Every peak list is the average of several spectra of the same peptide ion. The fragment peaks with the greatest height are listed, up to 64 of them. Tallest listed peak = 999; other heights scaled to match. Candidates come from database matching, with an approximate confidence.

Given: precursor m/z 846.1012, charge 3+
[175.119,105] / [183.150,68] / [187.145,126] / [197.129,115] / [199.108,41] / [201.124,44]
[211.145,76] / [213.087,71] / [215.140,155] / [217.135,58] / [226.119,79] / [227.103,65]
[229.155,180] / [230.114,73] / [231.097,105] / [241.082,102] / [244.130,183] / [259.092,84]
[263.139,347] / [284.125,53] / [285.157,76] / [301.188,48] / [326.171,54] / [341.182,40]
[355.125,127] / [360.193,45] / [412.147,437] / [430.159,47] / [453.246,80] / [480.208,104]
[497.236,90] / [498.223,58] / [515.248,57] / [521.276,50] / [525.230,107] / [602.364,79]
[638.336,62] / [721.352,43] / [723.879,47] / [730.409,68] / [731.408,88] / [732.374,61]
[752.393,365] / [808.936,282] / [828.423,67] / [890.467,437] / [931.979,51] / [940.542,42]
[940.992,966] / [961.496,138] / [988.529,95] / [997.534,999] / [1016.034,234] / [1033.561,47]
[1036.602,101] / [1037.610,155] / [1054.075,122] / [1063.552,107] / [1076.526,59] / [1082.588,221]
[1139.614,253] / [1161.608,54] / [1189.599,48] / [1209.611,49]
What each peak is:
- y1 +R, 175.119
- y6, 602.364
- y7 +E, 731.408
- y9 +TE, 961.496
- y10 +D, 1076.526
- y11 +L, 1189.599
- y13++ +TR, 723.879
- y14++ +G, 752.393
- y15++ +I, 808.936
- y16++ +Y, 890.467
- y17++ +T, 940.992
- y18++ +L, 997.534
- y19++ +L, 1054.075
- y20++ +G, 1082.588
- y21++ +N, 1139.614
- b2 +EE, 259.092
- b4 +NG, 430.159
- y17-H2O++, 931.979
- y18-H2O++, 988.529
- b2-H2O, 241.082
- b3-H2O, 355.125
- b4-H2O, 412.147
- b5-H2O, 525.230
- a2, 231.097
- internal LT-CO, 187.145
- internal LT-H2O, 197.129
- internal LT, 215.140
- internal SGV-H2O, 226.119
- internal SGV, 244.130
- internal NGL, 285.157
ID: EENGLLTYIGTRLDTEESGVALR
How sure: 0.99
Chemical formula: C108H178N30O40 | Theoretical neutral mass: 2535.2817 Da | Species: Escherichia coli

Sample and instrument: The sample is from Escherichia coli. Fragmentation was done with HCD.